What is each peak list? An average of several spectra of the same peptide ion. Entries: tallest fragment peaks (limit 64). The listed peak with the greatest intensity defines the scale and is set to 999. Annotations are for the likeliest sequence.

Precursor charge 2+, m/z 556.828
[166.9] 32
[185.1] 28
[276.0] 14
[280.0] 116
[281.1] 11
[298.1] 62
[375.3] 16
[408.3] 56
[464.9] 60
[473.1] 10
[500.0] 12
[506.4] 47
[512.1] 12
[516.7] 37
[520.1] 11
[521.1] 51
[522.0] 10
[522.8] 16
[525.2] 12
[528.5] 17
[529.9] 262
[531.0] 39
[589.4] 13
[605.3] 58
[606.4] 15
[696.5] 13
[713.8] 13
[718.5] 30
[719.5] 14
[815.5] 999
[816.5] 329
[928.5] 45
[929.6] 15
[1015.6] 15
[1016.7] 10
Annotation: 506.4 [y4]; 605.3 [y5 +V]; 718.5 [y6 +I]; 815.5 [y7 +P]; 408.3 [y7^2]; 928.5 [y8 +I]; 464.9 [y8^2]; 185.1 [b2 +PS]; 298.1 [b3 +I]; 166.9 [b2-H2O]; 280.0 [b3-H2O]; 606.4 [y5 iso1]; 719.5 [y6 iso1]; 816.5 [y7 iso1]; 929.6 [y8 iso1]
Proposed peptides: {"PSIPIVMVTR": "99%"}
Modified residues: none
Calculated monoisotopic mass: 1111.6424 Da
Explained intensity: 76%
Backbone bonds with an ion: 5 of 9
Residues the ladder does not order: P1-S2, M7-R10

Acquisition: The material is from Schizosaccharomyces pombe. MS/MS fragmentation: CID. Low-resolution MS/MS; allow 0.5 m/z on fragment masses.